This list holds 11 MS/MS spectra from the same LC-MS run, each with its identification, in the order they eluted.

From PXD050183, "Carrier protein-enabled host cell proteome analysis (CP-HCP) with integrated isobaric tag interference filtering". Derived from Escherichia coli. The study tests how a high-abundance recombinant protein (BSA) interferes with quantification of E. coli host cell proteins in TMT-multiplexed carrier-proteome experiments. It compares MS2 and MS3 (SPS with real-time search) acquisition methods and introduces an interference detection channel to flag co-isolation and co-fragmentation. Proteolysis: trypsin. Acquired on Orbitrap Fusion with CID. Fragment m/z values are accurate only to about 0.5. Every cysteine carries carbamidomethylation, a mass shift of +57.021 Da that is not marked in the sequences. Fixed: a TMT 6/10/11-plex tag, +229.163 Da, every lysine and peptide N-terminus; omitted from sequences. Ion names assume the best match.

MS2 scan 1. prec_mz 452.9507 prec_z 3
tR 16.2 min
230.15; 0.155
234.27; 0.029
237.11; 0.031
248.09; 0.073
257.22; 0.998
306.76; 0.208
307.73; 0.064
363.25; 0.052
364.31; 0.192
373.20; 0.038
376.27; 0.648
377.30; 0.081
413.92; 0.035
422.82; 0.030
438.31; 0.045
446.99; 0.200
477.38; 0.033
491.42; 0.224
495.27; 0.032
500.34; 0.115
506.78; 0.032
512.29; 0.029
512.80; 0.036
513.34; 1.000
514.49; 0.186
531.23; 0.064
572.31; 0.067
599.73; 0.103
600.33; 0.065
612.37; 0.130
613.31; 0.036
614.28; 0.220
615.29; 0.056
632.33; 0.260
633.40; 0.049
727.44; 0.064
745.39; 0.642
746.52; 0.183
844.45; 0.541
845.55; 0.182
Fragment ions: 513.34 y2, 257.22 y2^2+, 376.27 y1, 745.39 b5, 844.45 b6, 632.33 b4, 491.42 b7^2+, 614.28 b4-18, 306.76 y3^2+, 446.99 prec-18^3+, 364.31 b5-18^2+, 514.49 y2 13C, 746.52 b5 13C, 845.55 b6 13C, 612.37 y3, 377.30 y1 13C, 531.23 b3, 727.44 b5-18, 615.29 b4-18 13C, 363.25 y4^2+, 633.40 b4 13C, 373.20 b5^2+, 613.31 y3 13C, 506.78 y7^2+, 495.27 y2-18, 422.82 b6^2+
Likeliest peptide: DSVTLVHK (prob. 99%)
Chemical formula: C55[13C]8H107N13[15N]2O17
Monoisotopic mass: 1355.8178 Da
Mass error: +9.1 ppm
Bond coverage: 6 of 7
Organism: Escherichia coli
Neutral mass: 1355.830 Da

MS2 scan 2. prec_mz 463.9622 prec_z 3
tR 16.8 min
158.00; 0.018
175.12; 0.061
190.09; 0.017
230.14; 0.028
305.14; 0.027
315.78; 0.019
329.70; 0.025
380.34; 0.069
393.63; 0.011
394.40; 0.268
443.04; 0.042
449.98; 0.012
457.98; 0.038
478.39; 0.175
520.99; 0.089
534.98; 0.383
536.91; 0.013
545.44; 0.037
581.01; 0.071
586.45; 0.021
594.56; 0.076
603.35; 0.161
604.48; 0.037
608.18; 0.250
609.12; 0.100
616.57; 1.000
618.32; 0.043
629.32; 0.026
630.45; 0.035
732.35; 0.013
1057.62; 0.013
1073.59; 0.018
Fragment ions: 534.98 b6^2+, 394.40 b3^2+, 608.18 b7^2+, 478.39 b5^2+, 603.35 y5, 175.12 y1, 443.04 b4^2+, 457.98 prec-18^3+, 604.48 y5 13C, 545.44 y7^2+, 630.45 a2, 305.14 y2-17, 329.70 b2^2+, 586.45 y5-17, 732.35 y6
Likeliest peptide: AKEPALFR (prob. 99%)
Chemical formula: C59[13C]8H110N14[15N]2O15
Monoisotopic mass: 1388.8546 Da
Mass error: +7.3 ppm
Bond coverage: 7 of 7
Organism: Escherichia coli
Neutral mass: 1388.865 Da

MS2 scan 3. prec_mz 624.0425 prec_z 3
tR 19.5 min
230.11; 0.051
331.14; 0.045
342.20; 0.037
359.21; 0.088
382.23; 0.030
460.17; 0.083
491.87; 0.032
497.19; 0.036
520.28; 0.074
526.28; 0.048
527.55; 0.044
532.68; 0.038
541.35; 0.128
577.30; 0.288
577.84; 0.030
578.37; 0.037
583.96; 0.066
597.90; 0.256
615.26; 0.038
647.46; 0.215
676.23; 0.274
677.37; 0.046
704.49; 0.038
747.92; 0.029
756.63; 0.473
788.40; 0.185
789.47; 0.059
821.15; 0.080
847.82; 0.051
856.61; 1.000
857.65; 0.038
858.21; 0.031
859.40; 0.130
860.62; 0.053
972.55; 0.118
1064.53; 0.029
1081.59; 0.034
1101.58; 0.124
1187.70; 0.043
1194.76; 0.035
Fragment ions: 756.63 y13^2+, 577.30 y4, 676.23 b11^2+ or y5, 597.90 b9^2+, 647.46 b10^2+, 541.35 b8^2+, 359.21 b1, 520.28 y3, 331.14 a1, 1187.70 y10, 704.49 b12^2+, 342.20 b4^2+, 1194.76 b9, 1081.59 b8, 1064.53 b8-17
Likeliest peptide: EPARPMVAIVGGSK (prob. 99%)
Chemical formula: C77[13C]8H146N20[15N]2O22S
Monoisotopic mass: 1869.0912 Da
Mass error: +7.7 ppm
Bond coverage: 7 of 13
Organism: Escherichia coli
Neutral mass: 1869.106 Da

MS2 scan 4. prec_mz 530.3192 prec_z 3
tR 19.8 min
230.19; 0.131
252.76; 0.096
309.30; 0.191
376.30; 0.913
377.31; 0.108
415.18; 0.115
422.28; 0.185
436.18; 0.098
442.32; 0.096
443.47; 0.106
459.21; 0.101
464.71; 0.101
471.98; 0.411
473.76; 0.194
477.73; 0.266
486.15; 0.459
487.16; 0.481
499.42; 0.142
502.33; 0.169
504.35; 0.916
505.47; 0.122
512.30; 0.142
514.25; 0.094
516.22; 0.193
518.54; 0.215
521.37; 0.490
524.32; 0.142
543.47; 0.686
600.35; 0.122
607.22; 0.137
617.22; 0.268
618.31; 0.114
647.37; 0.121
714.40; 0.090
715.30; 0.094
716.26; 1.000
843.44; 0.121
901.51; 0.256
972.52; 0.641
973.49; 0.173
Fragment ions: 504.35 y2, 376.30 y1, 543.47 b8^2+, 972.52 b7, 487.16 b7^2+, 477.73 b7-18^2+, 309.30 y3^2+, 422.28 b6^2+, 973.49 b7 13C, 499.42 b3, 524.32 prec-18^3+, 607.22 b9^2+, 600.35 b4, 505.47 y2 13C, 843.44 b6, 377.31 y1 13C, 252.76 y2^2+, 714.40 b5
Likeliest peptide: VGLTNEELQK (prob. 99%)
Chemical formula: C64[13C]8H123N15[15N]2O22
Monoisotopic mass: 1587.9238 Da
Mass error: +7.5 ppm
Bond coverage: 7 of 9
Organism: Escherichia coli
Neutral mass: 1587.936 Da

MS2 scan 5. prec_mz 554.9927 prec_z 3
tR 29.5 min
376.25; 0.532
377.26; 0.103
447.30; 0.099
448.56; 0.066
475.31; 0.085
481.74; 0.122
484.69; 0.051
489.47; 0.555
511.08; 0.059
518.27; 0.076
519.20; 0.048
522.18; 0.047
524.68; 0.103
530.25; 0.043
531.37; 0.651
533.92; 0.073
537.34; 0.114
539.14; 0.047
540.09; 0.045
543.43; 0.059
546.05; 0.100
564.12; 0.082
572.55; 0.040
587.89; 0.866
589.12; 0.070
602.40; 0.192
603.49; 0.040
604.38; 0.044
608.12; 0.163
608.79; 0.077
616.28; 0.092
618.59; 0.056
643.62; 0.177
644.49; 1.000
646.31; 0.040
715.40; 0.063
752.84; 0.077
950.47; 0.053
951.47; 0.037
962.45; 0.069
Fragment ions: 644.49 b11^2+, 587.89 y9^2+ or b10^2+, 531.37 b9^2+, 489.47 y2, 376.25 y1, 602.40 y3, 481.74 b8^2+, 377.26 y1 13C, 962.45 b8, 603.49 y3 13C
Likeliest peptide: GAMEESGAVLIK (prob. 85%) / IDDGQM[Oxidation]GVILK (prob. 5%)
Different peptides fit this precursor.
Chemical formula: C67[13C]8H129N15[15N]2O22S
Monoisotopic mass: 1661.9428 Da
Mass error: +8.1 ppm
Bond coverage: 4 of 11
Organism: Escherichia coli
Neutral mass: 1661.956 Da

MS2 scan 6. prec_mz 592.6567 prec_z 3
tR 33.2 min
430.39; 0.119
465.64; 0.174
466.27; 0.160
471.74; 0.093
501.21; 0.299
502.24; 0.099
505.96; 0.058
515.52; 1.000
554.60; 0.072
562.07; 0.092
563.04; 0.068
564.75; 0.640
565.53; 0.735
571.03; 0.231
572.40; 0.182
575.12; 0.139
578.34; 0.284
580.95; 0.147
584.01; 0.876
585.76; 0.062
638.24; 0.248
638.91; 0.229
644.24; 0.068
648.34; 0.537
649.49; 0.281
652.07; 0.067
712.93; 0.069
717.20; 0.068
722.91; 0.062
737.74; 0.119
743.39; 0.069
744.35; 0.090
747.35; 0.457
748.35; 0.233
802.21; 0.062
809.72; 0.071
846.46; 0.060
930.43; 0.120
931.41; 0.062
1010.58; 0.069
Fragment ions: 515.52 b9^2+, 564.75 b10^2+, 648.34 y6, 747.35 y7, 501.21 y5, 649.49 y6 13C, 638.24 b11^2+, 748.35 y7 13C, 465.64 b8^2+, 930.43 b8, 430.39 b7^2+, 502.24 y5 13C, 644.24 b4, 802.21 b6, 931.41 b8 13C, 846.46 y8
Likeliest peptide: GEDISAGAVVFPAGTR (prob. 90%)
Chemical formula: C75[13C]4H127N20[15N]O25
Monoisotopic mass: 1774.9417 Da
Mass error: +3.7 ppm
Bond coverage: 7 of 15
Organism: Escherichia coli
Neutral mass: 1774.948 Da

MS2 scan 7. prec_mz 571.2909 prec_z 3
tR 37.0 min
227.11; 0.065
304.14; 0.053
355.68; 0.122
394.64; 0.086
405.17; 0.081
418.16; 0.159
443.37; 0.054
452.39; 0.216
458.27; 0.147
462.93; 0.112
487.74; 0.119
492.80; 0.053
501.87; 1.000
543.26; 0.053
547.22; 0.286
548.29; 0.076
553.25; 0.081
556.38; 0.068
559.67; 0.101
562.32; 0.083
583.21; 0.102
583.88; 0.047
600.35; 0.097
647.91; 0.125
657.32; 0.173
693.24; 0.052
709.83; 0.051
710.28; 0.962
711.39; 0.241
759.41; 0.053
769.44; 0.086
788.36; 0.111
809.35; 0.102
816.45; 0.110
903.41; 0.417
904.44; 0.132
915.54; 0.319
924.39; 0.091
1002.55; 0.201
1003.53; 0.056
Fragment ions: 501.87 b8^2+, 710.28 y5, 903.41 b7, 547.22 y4, 711.39 y5 13C, 452.39 b7^2+, 1002.55 b8, 418.16 y3, 904.44 b7 13C, 647.91 b10^2+ or y11-18^2+, 355.68 y5^2+, 462.93 y7^2+, 788.36 b6, 809.35 y6, 583.21 b9^2+, 600.35 b4, 924.39 y7, 394.64 b6^2+, 769.44 b12^2+, 405.17 y6^2+, 548.29 y4 13C, 1003.53 b8 13C, 443.37 b7-18^2+, 492.80 b8-18^2+, 304.14 y2, 693.24 y5-17
Likeliest peptide: IGSLGMDVYENER (prob. 99%)
Chemical formula: C70[13C]4H119N18[15N]O25S
Monoisotopic mass: 1710.8450 Da
Mass error: +3.4 ppm
Bond coverage: 8 of 12
Organism: Escherichia coli
Neutral mass: 1710.851 Da

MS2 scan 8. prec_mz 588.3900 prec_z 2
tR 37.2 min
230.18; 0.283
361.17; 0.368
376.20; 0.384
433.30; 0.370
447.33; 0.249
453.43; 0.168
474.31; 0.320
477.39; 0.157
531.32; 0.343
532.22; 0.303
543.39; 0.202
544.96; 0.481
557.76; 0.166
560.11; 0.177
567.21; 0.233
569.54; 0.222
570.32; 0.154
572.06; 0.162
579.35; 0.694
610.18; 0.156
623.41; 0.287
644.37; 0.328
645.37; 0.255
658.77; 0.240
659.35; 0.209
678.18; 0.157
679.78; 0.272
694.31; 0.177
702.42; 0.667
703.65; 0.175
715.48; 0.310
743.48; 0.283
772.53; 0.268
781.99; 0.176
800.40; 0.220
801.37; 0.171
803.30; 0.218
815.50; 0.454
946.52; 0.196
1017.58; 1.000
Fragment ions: 579.35 prec-18^2+, 702.42 y5, 815.50 y6, 376.20 y1, 433.30 y2, 361.17 b1, 531.32 b3, 644.37 b4, 474.31 b2, 743.48 b5, 645.37 y4, 800.40 b6
Likeliest peptide: MIGLVGK (prob. 99%)
Chemical formula: C48[13C]8H100N10[15N]2O12S
Monoisotopic mass: 1174.7513 Da
Mass error: +12.0 ppm
Bond coverage: 6 of 6
Organism: Escherichia coli
Neutral mass: 1174.765 Da

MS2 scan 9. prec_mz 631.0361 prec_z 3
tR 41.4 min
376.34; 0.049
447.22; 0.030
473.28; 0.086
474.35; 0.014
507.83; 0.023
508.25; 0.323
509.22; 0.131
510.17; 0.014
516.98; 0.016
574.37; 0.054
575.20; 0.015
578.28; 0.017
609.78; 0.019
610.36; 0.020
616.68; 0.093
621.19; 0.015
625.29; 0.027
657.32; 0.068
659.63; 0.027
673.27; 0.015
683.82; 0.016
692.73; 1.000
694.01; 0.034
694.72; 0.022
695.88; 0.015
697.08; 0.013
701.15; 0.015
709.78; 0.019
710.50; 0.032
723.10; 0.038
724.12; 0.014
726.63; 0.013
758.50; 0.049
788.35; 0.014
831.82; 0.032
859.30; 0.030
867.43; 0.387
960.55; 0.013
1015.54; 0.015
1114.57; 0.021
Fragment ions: 692.73 y10^2+, 508.25 b2, 473.28 y2, 574.37 y3, 376.34 y1, 758.50 b11^2+, 625.29 prec-18^3+, 507.83 b7-18^2+, 1114.57 y8, 575.20 y3 13C, 474.35 y2 13C
Likeliest peptide: YDLRPSAWVTPK (prob. 99%)
Chemical formula: C83[13C]8H141N19[15N]2O22
Monoisotopic mass: 1890.0769 Da
Mass error: +5.0 ppm
Bond coverage: 5 of 11
Organism: Escherichia coli
Neutral mass: 1890.086 Da

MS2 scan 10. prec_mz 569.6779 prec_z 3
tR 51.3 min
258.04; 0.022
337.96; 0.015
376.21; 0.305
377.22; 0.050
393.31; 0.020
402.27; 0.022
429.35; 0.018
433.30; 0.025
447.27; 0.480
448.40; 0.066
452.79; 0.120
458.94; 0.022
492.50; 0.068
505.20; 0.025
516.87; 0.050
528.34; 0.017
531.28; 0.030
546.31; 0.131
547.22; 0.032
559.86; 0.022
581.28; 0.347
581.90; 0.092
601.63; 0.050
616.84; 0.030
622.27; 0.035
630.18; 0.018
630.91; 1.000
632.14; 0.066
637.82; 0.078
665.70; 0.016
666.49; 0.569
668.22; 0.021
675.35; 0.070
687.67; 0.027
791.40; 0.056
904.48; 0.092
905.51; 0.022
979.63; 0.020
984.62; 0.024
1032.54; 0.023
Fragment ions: 630.91 b9^2+, 666.49 b10^2+, 447.27 y2, 581.28 b8^2+, 376.21 y1, 546.31 y3, 452.79 b6^2+, 904.48 b6, 675.35 y4, 448.40 y2 13C, 791.40 b5, 516.87 b7^2+, 377.22 y1 13C, 547.22 y3 13C, 531.28 b3, 1032.54 b7, 402.27 y5^2+, 458.94 y6^2+, 905.51 b6 13C, 393.31 y5-18^2+, 528.34 y3-18
Likeliest peptide: TLSPYLQEVAK (prob. 99%)
Chemical formula: C73[13C]8H133N15[15N]2O22
Monoisotopic mass: 1706.0020 Da
Mass error: +5.8 ppm
Bond coverage: 7 of 10
Organism: Escherichia coli
Neutral mass: 1706.012 Da

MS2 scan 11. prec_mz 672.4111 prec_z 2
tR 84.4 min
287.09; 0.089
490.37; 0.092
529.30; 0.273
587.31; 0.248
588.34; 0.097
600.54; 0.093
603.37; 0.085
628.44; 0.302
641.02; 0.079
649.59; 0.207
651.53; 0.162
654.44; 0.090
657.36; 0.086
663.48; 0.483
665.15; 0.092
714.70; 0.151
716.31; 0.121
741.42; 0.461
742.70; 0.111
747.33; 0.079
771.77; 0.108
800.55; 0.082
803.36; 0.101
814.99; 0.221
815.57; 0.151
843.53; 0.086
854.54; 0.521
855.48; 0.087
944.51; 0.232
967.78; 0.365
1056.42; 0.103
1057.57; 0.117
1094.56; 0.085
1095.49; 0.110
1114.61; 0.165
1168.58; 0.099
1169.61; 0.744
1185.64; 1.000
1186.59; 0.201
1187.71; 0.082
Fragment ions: 1169.61 b9, 854.54 b6, 663.48 prec-18^2+, 741.42 b5, 967.78 b7, 628.44 b4, 529.30 b3, 944.51 y8, 815.57 y7, 716.31 y6, 1057.57 y9, 490.37 y4, 287.09 b1, 855.48 b6 13C, 603.37 y5
Likeliest peptide: GIEVLLLSDR (prob. 99%)
Chemical formula: C57[13C]4H107N14[15N]O18
Monoisotopic mass: 1342.8023 Da
Mass error: +4.0 ppm
Bond coverage: 8 of 9
Organism: Escherichia coli
Neutral mass: 1342.808 Da